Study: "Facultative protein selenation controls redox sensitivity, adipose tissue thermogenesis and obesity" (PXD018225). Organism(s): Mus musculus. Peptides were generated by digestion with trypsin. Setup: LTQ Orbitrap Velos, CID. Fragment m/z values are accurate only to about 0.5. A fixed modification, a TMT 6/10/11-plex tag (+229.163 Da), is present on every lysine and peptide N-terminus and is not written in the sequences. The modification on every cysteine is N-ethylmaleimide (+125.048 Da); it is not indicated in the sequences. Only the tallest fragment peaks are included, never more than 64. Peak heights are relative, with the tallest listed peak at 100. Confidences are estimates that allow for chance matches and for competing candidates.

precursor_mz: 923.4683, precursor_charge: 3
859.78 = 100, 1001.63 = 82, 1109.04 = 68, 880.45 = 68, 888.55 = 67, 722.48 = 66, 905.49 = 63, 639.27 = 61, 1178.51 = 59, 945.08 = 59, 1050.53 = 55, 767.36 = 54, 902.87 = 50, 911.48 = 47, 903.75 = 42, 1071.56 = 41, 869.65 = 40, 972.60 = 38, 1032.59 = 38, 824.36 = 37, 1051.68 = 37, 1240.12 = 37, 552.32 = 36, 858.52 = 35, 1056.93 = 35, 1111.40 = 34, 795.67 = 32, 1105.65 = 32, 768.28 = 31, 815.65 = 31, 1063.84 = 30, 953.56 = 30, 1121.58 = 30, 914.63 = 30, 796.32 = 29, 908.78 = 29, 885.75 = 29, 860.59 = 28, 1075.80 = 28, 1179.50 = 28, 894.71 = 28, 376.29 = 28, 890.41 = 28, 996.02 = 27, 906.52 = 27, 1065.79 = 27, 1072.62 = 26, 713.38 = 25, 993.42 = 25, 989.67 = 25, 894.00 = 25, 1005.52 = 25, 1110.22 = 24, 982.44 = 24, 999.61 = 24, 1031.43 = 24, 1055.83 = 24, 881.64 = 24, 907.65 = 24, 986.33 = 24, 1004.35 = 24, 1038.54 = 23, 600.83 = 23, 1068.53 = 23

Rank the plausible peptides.
- SCTVLNVEGDAFGAGLLQSYVDR, probability 0.99

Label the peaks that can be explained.
552.32 y4+
600.83 b8++
639.27 y5+
713.38 b11-H2O++
722.48 b11++
767.36 y6+
768.28 y6+ isotope
824.36 b13++
858.52 b5+
859.78 b14++
880.45 y7+
881.64 y7+ isotope
888.55 b15++
945.08 b16++
972.60 b6+
993.42 y8+
1001.63 b17++
1050.53 y9+
1051.68 y9+ isotope
1065.79 b18++
1071.56 b7+
1072.62 b7+ isotope
1109.04 b19++
1121.58 y10+
1178.51 y11+
1179.50 y11+ isotope
1240.12 b21++

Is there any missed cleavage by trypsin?
No missed cleavages.

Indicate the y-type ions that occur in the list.
y4, y5, y6, y7, y8, y9, y10 and y11.

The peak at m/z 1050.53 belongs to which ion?
The peak at m/z 1050.53 belongs to y9+, i.e. the last 9 residues (GLLQSYVDR), charge 1+.

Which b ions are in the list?
b5, b6, b7, b8, b11, b13, b14, b15, b16, b17, b18, b19 and b21.